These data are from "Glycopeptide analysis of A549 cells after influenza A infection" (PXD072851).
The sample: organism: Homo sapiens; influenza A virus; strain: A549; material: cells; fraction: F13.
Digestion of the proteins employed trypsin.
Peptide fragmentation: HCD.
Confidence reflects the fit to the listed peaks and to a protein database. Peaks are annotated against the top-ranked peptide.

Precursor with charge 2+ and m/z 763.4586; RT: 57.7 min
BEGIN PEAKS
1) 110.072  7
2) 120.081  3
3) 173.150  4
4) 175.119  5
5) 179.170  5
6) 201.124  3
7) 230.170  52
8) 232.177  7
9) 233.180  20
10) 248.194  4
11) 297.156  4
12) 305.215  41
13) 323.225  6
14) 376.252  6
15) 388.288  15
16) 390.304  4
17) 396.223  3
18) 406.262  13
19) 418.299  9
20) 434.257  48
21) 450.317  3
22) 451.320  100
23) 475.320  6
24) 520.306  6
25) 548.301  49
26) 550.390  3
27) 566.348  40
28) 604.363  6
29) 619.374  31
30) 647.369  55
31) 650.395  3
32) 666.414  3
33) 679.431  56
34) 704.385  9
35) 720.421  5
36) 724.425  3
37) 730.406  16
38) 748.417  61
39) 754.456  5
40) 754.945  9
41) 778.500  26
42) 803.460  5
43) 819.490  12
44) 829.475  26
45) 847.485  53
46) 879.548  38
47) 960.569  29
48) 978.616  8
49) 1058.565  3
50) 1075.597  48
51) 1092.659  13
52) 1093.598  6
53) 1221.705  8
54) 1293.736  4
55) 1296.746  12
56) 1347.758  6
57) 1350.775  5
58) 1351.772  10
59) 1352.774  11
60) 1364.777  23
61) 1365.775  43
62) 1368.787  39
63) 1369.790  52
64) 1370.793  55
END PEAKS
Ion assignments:
451.320	y1 +K(tmtpro)
566.348	y2 +D
679.431	y3 +L
778.500	y4 +V
879.548	y5 +T
978.616	y6 +V
1092.659	y7 +N
434.257	b1 +(tmtpro)-E
548.301	b2 +N
647.369	b3 +V
748.417	b4 +T
847.485	b5 +V
960.569	b6 +L
1075.597	b7 +D
730.406	b4-H2O
829.475	b5-H2O
1058.565	b7-NH3
406.262	a1
520.306	a2
619.374	a3
720.421	a4
819.490	a5
754.456	prec-H2O++
754.945	prec-NH3++
201.124	internal VT
305.215	intact tag
ID: (tmtpro)-ENVTVLDK(tmtpro)
Estimated confidence: almost certain
Not ruled out: none
Modified residues: a TMTpro tag on the N-terminus and a TMTpro tag on K8
Mass error: +1.2 ppm
Matched intensity: 63%
Protein match: Condensin-2 complex subunit G2 (NCAPG2, Q86XI2)
Position in protein: 602-609
Measured neutral mass: 1524.903 Da
Order not shown by the fragments: none